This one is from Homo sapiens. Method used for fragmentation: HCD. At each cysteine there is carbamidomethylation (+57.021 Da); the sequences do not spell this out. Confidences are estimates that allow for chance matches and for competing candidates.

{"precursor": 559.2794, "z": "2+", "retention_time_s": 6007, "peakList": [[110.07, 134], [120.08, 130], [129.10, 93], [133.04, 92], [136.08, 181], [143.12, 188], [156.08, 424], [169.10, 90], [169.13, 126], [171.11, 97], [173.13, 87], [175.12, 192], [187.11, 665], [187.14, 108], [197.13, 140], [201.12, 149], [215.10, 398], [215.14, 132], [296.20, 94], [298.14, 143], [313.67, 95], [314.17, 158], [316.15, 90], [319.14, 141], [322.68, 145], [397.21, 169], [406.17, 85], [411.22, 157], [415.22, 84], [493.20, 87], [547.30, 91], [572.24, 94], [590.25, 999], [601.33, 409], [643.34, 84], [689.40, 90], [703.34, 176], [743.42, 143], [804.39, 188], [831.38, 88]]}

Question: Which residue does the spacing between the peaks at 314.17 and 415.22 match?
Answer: The distance between the peaks is 101.05, which fits the residue mass of threonine (T), 101.05.

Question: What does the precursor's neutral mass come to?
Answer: (m/z − 1.00728) × 2 = 1116.544 Da.

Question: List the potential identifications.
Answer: VDVTLPSSYH
Confidence in the match: almost certain

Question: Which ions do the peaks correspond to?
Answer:
156.08	y(1)
319.14	y(2)
406.17	y(3)
493.20	y(4)
590.25	y(5)
703.34	y(6)
804.39	y(7)
215.10	b(2)
314.17	b(3)
415.22	b(4)
572.24	y(5)-H2O
397.21	b(4)-H2O
187.11	a(2)
173.13	int. VT-CO
187.14	int. TL-CO
197.13	int. TL-H2O
201.12	int. VT
215.14	int. TL
298.14	int. DVT-H2O
316.15	int. DVT
110.07	Imm-H
136.08	Imm-Y

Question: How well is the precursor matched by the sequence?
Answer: The calculated m/z equals 559.2798; accordingly, the error equals -0.8 ppm.